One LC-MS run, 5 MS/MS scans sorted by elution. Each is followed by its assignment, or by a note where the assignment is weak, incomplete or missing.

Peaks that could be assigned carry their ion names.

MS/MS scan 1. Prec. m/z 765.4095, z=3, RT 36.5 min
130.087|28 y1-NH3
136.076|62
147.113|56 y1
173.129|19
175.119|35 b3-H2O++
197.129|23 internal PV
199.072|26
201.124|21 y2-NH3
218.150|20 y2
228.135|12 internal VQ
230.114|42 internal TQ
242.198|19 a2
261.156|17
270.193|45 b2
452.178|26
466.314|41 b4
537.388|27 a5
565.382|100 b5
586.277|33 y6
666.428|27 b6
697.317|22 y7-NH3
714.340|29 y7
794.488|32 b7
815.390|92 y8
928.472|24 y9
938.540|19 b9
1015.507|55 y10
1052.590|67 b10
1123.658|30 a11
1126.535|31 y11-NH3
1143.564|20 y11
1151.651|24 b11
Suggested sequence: RIPVVTQGSNVQSLTQD[-18.0106]DGVAK - uncertain / RIPVVTQGSNVQSLTQDD[-18.0106]GVAK - uncertain

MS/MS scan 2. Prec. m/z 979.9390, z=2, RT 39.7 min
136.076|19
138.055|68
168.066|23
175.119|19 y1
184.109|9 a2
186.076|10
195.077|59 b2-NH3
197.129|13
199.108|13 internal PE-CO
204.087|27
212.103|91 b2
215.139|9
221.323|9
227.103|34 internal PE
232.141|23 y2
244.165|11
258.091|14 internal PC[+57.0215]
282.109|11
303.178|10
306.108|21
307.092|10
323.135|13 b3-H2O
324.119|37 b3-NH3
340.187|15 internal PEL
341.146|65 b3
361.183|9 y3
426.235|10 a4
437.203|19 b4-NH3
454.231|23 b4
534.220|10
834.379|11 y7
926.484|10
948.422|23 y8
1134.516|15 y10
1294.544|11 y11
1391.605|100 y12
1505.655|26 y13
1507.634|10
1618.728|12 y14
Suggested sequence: NPELNPC[+57.0215]SVNAQ[+0.9840]C[+57.0215]IEGR - probable / NPELNPC[+57.0215]SVN[+0.9840]AQC[+57.0215]IEGR - outside chance
Error: +0.6 ppm; Explained intensity: 71%

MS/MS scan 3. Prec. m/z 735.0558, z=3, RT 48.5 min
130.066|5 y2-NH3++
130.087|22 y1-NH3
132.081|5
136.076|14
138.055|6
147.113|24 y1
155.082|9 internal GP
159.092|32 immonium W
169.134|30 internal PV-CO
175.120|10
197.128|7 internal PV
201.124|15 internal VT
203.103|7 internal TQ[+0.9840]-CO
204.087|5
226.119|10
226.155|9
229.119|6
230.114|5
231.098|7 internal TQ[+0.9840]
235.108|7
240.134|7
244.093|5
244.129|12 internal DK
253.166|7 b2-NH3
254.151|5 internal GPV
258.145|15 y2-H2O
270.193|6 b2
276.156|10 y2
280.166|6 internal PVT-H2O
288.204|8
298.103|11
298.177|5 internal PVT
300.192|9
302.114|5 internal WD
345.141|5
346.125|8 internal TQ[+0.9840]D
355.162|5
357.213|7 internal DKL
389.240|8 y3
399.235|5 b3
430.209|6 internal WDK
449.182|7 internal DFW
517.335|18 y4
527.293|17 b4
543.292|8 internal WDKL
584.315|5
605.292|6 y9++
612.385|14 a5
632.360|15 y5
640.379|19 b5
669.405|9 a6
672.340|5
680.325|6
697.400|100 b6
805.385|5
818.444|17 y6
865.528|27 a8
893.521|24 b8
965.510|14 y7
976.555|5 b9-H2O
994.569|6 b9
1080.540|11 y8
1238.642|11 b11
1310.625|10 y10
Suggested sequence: LREQLGPVTQ[+0.9840]DFWDKLEK - probable / LREQLGPVTQDFWDKLEK isolated at M+1 - outside chance
Error: +6.1 ppm; Explained intensity: 80%

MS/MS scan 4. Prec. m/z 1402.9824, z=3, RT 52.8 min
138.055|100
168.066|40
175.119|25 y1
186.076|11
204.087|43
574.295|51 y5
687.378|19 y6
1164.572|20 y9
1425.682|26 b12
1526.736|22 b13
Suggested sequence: C[+57.0215]REQQSHLSSIVTPEEQEFVNN[+0.9840]NAQDYQWIGLNDR isolated at M+1 - outside chance / C[+57.0215]REQQSHLSSIVTPEEQEFVN[+0.9840]NNAQDYQWIGLNDR isolated at M+1 - outside chance / C[+57.0215]REQQSHLSSIVTPEEQEFVNNN[+0.9840]AQDYQWIGLNDR isolated at M+1 - outside chance

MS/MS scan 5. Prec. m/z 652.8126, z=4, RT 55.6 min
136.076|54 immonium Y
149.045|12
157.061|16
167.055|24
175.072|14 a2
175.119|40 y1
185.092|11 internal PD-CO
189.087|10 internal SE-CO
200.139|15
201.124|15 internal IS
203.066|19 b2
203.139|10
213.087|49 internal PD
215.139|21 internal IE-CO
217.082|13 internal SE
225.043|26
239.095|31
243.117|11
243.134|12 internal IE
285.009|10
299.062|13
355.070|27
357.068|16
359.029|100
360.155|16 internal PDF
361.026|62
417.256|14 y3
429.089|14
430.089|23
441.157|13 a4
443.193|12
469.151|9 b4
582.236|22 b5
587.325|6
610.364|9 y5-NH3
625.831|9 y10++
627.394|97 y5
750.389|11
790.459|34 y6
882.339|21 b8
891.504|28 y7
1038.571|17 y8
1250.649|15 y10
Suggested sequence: SDIEIENGFISEPDFTYPLNKR plus an aluminium ion in place of three protons (+23.958 Da), site not determined - probable

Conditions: The sample derives from Equus caballus. Synovial fluid treated with hyaluronidase, low-abundance proteins enriched with ProteoMiner beads, on-bead trypsin digestion with RapiGest; nano-LC C18 2 h gradient, Q Exactive HF positive DDA top12 HCD; Progenesis QI label-free quantification. Sample details: material: synovial fluid; health: healthy; collection: post mortem, abattoir; extract: ProteoMiner low-abundance protein enrichment, on-bead tryptic digest. Digest: trypsin.